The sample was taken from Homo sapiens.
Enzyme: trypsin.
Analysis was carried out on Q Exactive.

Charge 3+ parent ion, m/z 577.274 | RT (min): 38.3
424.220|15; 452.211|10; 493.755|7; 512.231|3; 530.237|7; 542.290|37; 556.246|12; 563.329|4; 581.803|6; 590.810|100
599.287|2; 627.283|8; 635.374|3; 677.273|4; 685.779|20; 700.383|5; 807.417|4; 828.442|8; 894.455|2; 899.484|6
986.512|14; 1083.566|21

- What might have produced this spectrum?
  DS(ph)PGIPPSAGAHQLFR
How sure: 99%
Other contenders: nothing close

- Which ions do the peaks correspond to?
    452.211 b5-H3PO4
  493.755 y9^2
  542.290 y10^2
  563.329 y4
  581.803 y11-H2O^2
  590.810 y11^2
  599.287 b13-H3PO4^2
  700.383 y5
  828.442 y7
  899.484 y8
  986.512 y9
  1083.566 y10